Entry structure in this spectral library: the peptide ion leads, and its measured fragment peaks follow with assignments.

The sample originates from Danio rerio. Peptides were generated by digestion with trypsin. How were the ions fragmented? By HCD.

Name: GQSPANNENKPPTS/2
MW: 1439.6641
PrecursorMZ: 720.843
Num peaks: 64
157.10 4 int SP-CO
169.06 21 b2-NH3
169.10 8 int PA
185.09 8 int SP
186.09 39 b2
199.11 6 int PT
207.10 3 y2
213.12 5
227.22 16
227.23 6
228.17 4
229.09 3 int NN
238.08 10
238.12 11 int SPA-H2O
240.84 4
243.15 7 int NK
255.11 5 b3-H2O
256.09 8 b3-NH3
256.13 5 int SPA
273.12 16 b3
283.14 16 int PAN
304.15 23 y3
357.21 6
358.14 6 int NNE
370.17 7 b4
383.19 5 y4-H2O
401.20 100 y4
423.20 4 b5-H2O
433.21 5
469.28 13
472.18 4 int NNEN
486.23 4 int NENK
503.72 4
509.20 4
523.75 4
526.23 9 int PANNE
529.30 13 y5
575.78 9 y11-H2O++
576.27 13 y11-NH3++
584.79 43 y11++
619.79 7 y12-NH3++
623.24 7
628.30 9 y12++
640.27 4 int PANNEN
643.34 13 y6
751.34 8
754.37 4 y7-H2O
768.36 21
772.39 9 y7
838.37 6
855.40 5
865.43 4
886.43 11 y8
983.45 5 y9-NH3
1000.47 20 y9
1054.49 6 y10-NH3
1071.51 14 y10
1082.55 5
1083.56 16
1168.55 15 y11
1212.59 8
1238.57 4 y12-NH3
1255.60 9 y12
1360.39 4
How sure: 99%

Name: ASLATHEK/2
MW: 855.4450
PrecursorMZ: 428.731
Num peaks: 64
102.06 2 Imm-E
110.07 18 Imm-H
113.07 11
129.10 6 y1-H2O
130.09 4 y1-NH3
131.08 40 a2
141.07 3 b2-H2O
147.11 7 y1
155.12 2
157.13 6 int LA-CO
159.08 27 b2
173.13 40 int SL-CO
175.12 2
183.11 3 int SL-H2O
185.13 5 int LA
195.09 2
201.12 10 int SL
226.16 2
227.22 4
239.11 12 int TH
240.13 2
249.10 2 int HE-H2O
253.09 3
254.15 18 b3-H2O
258.15 7 y2-H2O
266.13 2
267.11 11 int HE
272.16 6 b3
276.16 11 y2
285.12 2
292.14 4 int ATH-H2O
293.15 3 y5++
310.15 11 int ATH
340.69 5 y6-H2O++
349.70 16 y6++
368.16 8 int THE
377.23 2
384.21 3 y7-H2O++
393.21 9 y7++
395.20 2 y3-H2O
395.24 3
405.22 2
411.20 3
413.22 28 y3
419.73 2 prec-H2O++
423.24 4 int LATH
439.19 14 int ATHE
457.20 3
496.25 3 y4-H2O
506.24 2
510.27 3
514.26 38 y4
524.29 3
552.28 9
567.29 16 y5-H2O
570.29 2
585.30 100 y5
605.30 7
639.31 3
680.37 5 y6-H2O
698.38 42 y6
767.41 4 y7-H2O
785.42 21 y7
795.40 2
How sure: 99%

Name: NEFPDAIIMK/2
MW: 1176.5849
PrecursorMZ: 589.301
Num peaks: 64
129.10 41 y1-H2O
130.09 26 y1-NH3
136.08 13
144.07 6
147.11 45 y1
159.09 6
171.08 11
175.12 13
181.06 7
184.11 7
185.06 7
185.09 11 int PD-CO
199.07 14
199.18 15 int II-CO
212.10 10
213.09 12 int PD
215.14 10
216.10 87 a2
219.15 7
226.08 28 b2-H2O
226.12 7
227.18 8 int II
227.22 64
244.09 96 b2
244.17 7
247.15 13
258.15 16
276.16 7
278.15 18 y2
282.33 7
284.12 39 int PDA
294.18 7
300.16 7 int DAI
308.16 7
326.17 9
332.13 17
369.21 31
389.24 9
391.16 20 b3
391.24 35 y3
394.22 28 y7++
397.21 53 int PDAI
431.19 10 int FPDA
482.30 14
510.29 23 int PDAII
516.28 7
518.29 11
544.28 14
575.36 14 y5
580.32 8
617.35 11
641.34 8 int PDAIIM
657.36 7
664.34 6
690.39 12 y6
705.35 13
764.42 17
768.12 6
787.44 100 y7
818.44 6
835.45 11
934.51 39 y8
948.54 6
1073.54 9
How sure: 99%